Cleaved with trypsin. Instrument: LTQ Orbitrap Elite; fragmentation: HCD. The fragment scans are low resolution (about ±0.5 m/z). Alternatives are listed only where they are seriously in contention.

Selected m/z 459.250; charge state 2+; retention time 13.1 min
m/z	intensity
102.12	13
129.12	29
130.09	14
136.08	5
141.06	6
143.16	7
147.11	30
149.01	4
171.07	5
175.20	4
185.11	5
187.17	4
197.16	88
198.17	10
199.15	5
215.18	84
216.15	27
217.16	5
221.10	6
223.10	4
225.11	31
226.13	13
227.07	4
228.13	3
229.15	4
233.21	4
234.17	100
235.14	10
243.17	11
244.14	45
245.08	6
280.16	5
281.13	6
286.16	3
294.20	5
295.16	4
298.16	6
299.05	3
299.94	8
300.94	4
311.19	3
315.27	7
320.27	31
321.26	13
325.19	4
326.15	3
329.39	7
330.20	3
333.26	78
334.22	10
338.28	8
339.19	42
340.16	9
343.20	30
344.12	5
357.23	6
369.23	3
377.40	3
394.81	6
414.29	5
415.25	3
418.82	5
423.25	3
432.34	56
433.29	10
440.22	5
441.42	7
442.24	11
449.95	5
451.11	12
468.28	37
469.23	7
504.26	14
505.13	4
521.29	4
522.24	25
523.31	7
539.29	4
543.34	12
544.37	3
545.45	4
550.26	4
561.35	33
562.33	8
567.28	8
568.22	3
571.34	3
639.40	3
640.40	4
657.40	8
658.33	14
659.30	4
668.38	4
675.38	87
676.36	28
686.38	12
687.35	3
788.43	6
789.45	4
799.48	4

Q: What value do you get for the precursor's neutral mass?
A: 916.485 Da, which is the difference m/z − 1.00728 multiplied by 2.

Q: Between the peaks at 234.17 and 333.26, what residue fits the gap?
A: The gap amounts to 99.09; the matching residue is valine (V) at residue mass 99.07.

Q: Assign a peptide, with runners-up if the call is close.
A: ELNEVVSK
Assignment confidence: 0.99
Close rivals: nothing close

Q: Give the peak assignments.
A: 234.17 y2+; 675.38 y6+; 215.18 a2+; 333.26 y3+; 432.34 y4+; 339.19 b3-H2O+; 468.28 b4-H2O+; 561.35 y5+; 225.11 b2-H2O+; 147.11 y1+; 129.12 y1-H2O+; 676.36 y6+ 13C; 658.33 y6-NH3+; 102.12 a1+; 543.34 y5-H2O+; 243.17 b2+; 433.29 y4+ 13C; 562.33 y5+ 13C; 657.40 y6-H2O+; 567.28 b5-H2O+; 315.27 y3-H2O+; 788.43 y7+; 357.23 b3+; 414.29 y4-H2O+; 659.30 y6-NH3+ 13C